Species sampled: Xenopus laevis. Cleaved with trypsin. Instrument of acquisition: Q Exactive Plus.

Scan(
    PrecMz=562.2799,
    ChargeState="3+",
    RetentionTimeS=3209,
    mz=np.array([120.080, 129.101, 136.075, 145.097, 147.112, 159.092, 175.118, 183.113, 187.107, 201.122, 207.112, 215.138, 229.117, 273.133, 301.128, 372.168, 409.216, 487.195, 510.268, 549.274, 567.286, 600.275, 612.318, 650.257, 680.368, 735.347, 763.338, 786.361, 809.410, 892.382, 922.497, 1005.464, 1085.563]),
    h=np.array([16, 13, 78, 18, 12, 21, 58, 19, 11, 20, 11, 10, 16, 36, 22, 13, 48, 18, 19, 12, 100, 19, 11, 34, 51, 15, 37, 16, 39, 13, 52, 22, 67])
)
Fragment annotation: y1 175.118 | y3 409.216 | y4 510.268 | y5 567.286 | y6 680.368 | y7 809.410 | y8 922.497 | y9 1085.563 | b2 229.117 | b5 600.275 | b6 763.338 | b8 1005.464 | y5-18 549.274 | a2 201.122 | a6 735.347 | int(YH-28) 273.133 | int(YH) 301.128 | int(AYH) 372.168 | int(DAYH) 487.195 | imm Y 136.075
Candidate: IDAYHYIELGTAYR
Conf.: very strong, 99%
Not ruled out: n/a
Formula: C78H113N19O23
Theoretical neutral mass: 1683.8257 Da
Intensity explained: 78%
Backbone bonds with an ion: 9 of 13
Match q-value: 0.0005
Precursor neutral mass: 1683.818 Da
Residues the ladder does not order: I1-D2, A3-H5, A12-Y13